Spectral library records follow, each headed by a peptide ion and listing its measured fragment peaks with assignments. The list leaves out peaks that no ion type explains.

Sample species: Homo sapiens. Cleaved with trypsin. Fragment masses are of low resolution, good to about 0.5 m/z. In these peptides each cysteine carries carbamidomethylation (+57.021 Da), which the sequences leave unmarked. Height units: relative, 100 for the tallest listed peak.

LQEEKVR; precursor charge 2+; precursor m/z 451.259
- 175.06 : 2 (y1)
- 225.15 : 6 (b2-NH3)
- 242.15 : 23 (b2)
- 274.26 : 7 (y2)
- 321.79 : 3 (y5-H2O^2)
- 386.07 : 24 (y6-H2O^2)
- 395.01 : 24 (y6^2)
- 402.26 : 13 (y3)
- 442.11 : 12 (parent-H2O^2)
- 500.35 : 3 (b4)
- 531.42 : 20 (y4)
- 532.36 : 5 (y4+i)
- 628.32 : 2 (b5)
- 642.47 : 4 (y5-H2O)
- 660.47 : 100 (y5)
- 661.45 : 34 (y5+i)
- 727.47 : 4 (b6)
- 788.49 : 3 (y6)
Est. probability: 0.99

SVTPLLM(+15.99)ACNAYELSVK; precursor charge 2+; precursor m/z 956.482
- 575.43 : 3 (y5)
- 738.56 : 4 (y6)
- 740.47 : 4 (b7-H2O)
- 813.06 : 100 (y14^2)
- 863.71 : 51 (y15^2)
- 1083.50 : 2 (y9)
- 1154.66 : 14 (y10)
- 1155.67 : 6 (y10+i)
- 1301.55 : 18 (y11)
- 1414.74 : 8 (y12)
- 1579.73 : 2 (b14)
- 1624.72 : 4 (y14)
- 1625.82 : 4 (y14+i)
Est. probability: 0.99

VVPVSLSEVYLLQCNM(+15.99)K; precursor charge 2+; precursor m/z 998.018
- 395.46 : 6 (b4)
- 408.37 : 14 (y3)
- 568.29 : 38 (y4)
- 678.33 : 27 (y5-H2O)
- 696.35 : 74 (y5)
- 793.41 : 5 (b8-H2O)
- 809.47 : 53 (y6)
- 811.37 : 15 (b8)
- 882.51 : 10 (a9)
- 890.16 : 13 (y15-H2O^2)
- 892.38 : 8 (b9-H2O)
- 898.94 : 100 (y15^2)
- 910.49 : 27 (b9)
- 922.35 : 48 (y7)
- 1055.73 : 8 (b10-H2O)
- 1073.42 : 40 (b10)
- 1085.46 : 64 (y8)
- 1184.73 : 22 (y9)
- 1186.63 : 59 (b11)
- 1281.77 : 11 (b12-H2O)
- 1299.73 : 92 (b12)
- 1400.73 : 21 (y11)
- 1587.74 : 30 (b14)
- 1600.61 : 5 (y13)
- 1701.79 : 6 (b15)
Est. probability: 0.99